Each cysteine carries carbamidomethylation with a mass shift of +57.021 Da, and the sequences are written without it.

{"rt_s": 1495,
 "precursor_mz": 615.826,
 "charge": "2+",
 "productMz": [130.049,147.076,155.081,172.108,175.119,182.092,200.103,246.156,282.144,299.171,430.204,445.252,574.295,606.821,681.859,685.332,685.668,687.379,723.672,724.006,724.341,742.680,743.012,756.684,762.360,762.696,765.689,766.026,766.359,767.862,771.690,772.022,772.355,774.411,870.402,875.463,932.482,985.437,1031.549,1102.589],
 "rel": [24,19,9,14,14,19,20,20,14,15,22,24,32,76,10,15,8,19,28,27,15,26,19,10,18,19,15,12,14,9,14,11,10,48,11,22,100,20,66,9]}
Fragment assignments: 172.108 -> a2+, 175.119 -> y1+, 182.092 -> b2-H2O+, 200.103 -> b2+, 282.144 -> b3-NH3+, 299.171 -> b3+, 445.252 -> y4+, 574.295 -> y5+, 606.821 -> prec-H2O++, 687.379 -> y6+, 774.411 -> y7+, 875.463 -> y8+, 932.482 -> y9+, 1031.549 -> y10+, 1102.589 -> y11+
Rank 1: QAVGTSLEAAQR (confidence 0.99)
Mods: none
Bond coverage: 9 of 11
Protein match: non-specific serine/threonine protein kinase (ROP33, S8GP43)
Measured neutral mass: 1229.637 Da
Order not fixed by the main ion series: A9-Q11

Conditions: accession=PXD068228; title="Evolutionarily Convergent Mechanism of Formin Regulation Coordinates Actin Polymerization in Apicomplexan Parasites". Biological source: Toxoplasma gondii ME49. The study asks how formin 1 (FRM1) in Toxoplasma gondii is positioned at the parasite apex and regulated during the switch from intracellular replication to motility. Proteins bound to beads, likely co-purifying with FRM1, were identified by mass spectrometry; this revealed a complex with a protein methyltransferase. The proteins were cleaved with trypsin. The mass spectrometer used for acquisition was Orbitrap Eclipse.